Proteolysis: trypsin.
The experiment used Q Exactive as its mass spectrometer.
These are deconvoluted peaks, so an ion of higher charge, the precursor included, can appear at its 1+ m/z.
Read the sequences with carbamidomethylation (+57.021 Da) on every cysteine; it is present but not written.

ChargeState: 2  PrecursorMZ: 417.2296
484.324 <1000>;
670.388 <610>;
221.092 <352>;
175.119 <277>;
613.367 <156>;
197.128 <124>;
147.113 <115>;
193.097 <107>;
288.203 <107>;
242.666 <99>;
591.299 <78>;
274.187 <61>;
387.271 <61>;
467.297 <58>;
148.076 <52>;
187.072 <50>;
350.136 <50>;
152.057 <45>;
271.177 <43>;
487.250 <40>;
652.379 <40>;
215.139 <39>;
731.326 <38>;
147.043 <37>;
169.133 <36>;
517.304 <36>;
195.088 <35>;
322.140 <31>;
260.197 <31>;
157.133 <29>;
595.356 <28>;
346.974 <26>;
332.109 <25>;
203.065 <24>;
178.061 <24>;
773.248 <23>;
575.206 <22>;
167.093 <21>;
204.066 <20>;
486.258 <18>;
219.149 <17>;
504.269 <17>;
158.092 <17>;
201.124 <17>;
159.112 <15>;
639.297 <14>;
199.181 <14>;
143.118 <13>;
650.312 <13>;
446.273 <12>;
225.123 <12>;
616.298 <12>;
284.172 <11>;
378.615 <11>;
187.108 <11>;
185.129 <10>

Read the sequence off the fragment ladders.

The precursor ion at m/z 417.2296 carries charge 2+, so its neutral mass is 832.445 Da.

Start at 19.018 (water plus a proton) and follow the y series from the C-terminus:
y1 175.119: +156.101 = R
y2 288.203: +113.084 = L/I
y3 387.271: +99.068 = V
y4 484.324: +97.053 = P
y5 613.367: +129.043 = E
y6 670.388: +57.021 = G
MH+ exceeds the last y ion by 163.06, corresponding to Y

Stepping through the b ions from the N-terminus, beginning from a proton (1.007):
b2 221.092: +220.085 = possibly G + Y
b3 350.136: +129.044 = E

So the match is YGEPVIR, and its mass works out to 832.444 Da. The ladders do not distinguish L from I.

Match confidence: high, 99%
Peak labels:
* 158.09 = y1-NH3
* 169.13 = internal PV-CO
* 175.12 = y1
* 187.07 = internal GE
* 193.10 = a2
* 197.13 = internal PV
* 221.09 = b2
* 242.67 = y4++
* 271.18 = y2-NH3
* 288.20 = y2
* 322.14 = a3
* 350.14 = b3
* 387.27 = y3
* 467.30 = y4-NH3
* 484.32 = y4
* 595.36 = y5-H2O
* 613.37 = y5
* 652.38 = y6-H2O
* 670.39 = y6